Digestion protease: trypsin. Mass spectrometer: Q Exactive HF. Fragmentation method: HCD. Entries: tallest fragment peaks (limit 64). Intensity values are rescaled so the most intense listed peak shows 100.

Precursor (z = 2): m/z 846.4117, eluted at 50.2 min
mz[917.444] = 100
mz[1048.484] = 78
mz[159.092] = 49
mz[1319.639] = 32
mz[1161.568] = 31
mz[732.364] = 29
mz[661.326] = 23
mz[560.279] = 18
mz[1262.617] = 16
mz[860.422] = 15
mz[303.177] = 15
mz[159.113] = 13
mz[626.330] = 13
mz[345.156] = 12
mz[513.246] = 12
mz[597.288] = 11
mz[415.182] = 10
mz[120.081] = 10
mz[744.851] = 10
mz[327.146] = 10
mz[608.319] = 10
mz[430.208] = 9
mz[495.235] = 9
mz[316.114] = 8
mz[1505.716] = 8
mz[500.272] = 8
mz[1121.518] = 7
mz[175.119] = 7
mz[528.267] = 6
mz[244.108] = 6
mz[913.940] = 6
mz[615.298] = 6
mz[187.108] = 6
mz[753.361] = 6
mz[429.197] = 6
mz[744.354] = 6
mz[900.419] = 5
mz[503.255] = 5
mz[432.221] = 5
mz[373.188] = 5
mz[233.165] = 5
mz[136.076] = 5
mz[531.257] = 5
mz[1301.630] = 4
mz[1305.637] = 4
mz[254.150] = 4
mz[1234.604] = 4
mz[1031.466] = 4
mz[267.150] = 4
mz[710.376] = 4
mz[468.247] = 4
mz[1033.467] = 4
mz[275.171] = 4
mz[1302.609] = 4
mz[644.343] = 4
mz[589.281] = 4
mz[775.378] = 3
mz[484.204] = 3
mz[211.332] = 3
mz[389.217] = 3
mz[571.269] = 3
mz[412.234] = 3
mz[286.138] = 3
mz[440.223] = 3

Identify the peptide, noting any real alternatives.
SVWGTLMGQATGAEQR
Confidence: 0.99
Alternative assignments: none found

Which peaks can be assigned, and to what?
159.092 [imm W], 159.113 [a2+], 175.119 [y1+], 187.108 [b2+], 244.108 [internal-WG], 303.177 [y2+], 327.146 [internal-WGT-H2O], 345.156 [internal-WGT], 373.188 [b3+], 430.208 [b4+], 432.221 [y3+], 503.255 [y4+], 513.246 [b5-H2O+], 531.257 [b5+], 560.279 [y5+], 626.330 [b6-H2O+], 644.343 [b6+], 661.326 [y6+], 732.364 [y7+], 744.354 [y14-H2O++], 744.851 [y14-NH3++], 753.361 [y14++], 775.378 [b7+], 860.422 [y8+], 900.419 [y9-NH3+], 917.444 [y9+], 1031.466 [y10-NH3+], 1048.484 [y10+], 1161.568 [y11+], 1262.617 [y12+], 1301.630 [y13-H2O+], 1302.609 [y13-NH3+], 1319.639 [y13+], 1505.716 [y14+]

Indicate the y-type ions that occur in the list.
y1, y2, y3, y4, y5, y6, y7, y8, y9, y10, y11, y12, y13 and y14.